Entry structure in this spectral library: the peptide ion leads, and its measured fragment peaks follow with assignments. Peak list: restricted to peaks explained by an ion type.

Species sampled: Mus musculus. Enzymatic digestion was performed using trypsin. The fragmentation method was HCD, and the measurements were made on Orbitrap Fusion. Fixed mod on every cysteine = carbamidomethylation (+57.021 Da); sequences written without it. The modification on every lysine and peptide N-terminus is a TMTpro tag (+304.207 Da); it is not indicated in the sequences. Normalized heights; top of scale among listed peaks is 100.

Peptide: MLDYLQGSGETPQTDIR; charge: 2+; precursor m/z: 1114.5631
175.1192,18 y1
226.1185,6 int. PQ
271.1771,5 y2-NH3
288.2036,100 y2
305.2159,14 intact tag
408.2616,14 a1
436.2563,33 b1
549.3412,13 b2
664.3674,55 b3
729.3900,26 y6
827.4312,34 b4
830.4373,17 y7
940.5164,25 b5
1016.5005,6 y9
1068.5732,21 b6
1105.5562,9 parent-H2O++
1160.5518,30 y11
1271.5936,8 y12-NH3
1288.6079,12 y12
1398.6964,10 b10
1401.6932,9 y13
1564.7576,30 y14
1679.7900,6 y15
1792.8597,8 y16
Probability: 99%

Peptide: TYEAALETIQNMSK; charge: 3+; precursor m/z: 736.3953
136.0761,15 imm(Y)
305.2157,11 intact tag
385.2076,21 int. EAAL
451.3214,100 y1
538.3536,33 y2
698.3704,19 b3
766.4088,13 y4-NH3
769.4072,31 b4
783.4370,17 y4
822.4332,30 b5-H2O
840.4436,80 b5
953.5274,22 b6
1082.5684,13 b7
1165.6062,14 b8-H2O
Probability: 90%